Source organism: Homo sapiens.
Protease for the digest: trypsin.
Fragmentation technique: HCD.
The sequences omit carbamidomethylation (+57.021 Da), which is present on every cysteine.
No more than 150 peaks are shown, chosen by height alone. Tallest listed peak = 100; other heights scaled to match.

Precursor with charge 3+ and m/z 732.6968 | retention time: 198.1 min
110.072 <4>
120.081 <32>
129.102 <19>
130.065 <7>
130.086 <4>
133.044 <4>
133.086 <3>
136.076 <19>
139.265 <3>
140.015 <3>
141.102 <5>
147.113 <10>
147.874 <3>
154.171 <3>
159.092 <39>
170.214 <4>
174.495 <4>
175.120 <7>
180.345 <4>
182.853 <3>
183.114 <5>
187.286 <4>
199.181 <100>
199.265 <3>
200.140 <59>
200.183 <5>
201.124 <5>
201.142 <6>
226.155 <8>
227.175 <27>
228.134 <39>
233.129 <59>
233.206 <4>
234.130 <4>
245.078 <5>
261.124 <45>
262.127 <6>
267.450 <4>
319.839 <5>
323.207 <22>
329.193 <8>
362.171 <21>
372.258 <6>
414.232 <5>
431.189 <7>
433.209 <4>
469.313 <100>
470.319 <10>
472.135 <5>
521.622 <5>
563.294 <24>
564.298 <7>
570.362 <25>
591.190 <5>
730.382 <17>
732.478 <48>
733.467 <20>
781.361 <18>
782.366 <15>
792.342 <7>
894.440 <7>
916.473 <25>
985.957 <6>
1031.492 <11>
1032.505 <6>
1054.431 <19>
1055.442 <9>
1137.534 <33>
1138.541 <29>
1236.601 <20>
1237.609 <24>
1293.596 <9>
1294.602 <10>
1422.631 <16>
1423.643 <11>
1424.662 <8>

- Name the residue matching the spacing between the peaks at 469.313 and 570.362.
  Between the peaks lies a gap of 101.049, matching threonine (T), for which the residue mass is 101.048.

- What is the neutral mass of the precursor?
  Take the m/z, subtract 1.00728, multiply what remains by 3, and you get 2195.069 Da.

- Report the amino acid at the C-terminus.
  K, lysine.

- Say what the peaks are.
  120.081: immonium F | 129.102: y1-H2O | 130.086: y1-NH3 | 133.044: immonium C(cam) | 136.076: immonium Y | 147.113: y1 | 159.092: immonium W | 199.181: a2 | 200.183: a2+i | 226.155: PK internal | 227.175: b2 | 233.129: PY-CO internal | 234.130: PY-CO internal+i | 245.078: ED internal | 261.124: PY internal | 262.127: PY internal+i | 323.207: PPK internal | 362.171: PYT internal | 372.258: y3 | 469.313: y4 | 470.319: y4+i | 570.362: y5 | 730.382: y6 | 916.473: y7 | 1031.492: y8 | 1293.596: y10 | 1294.602: y10+i | 1422.631: y11 | 1423.643: y11+i

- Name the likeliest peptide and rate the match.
  LIPYTSVEDFDWCTPPKK
Est. probability: 99%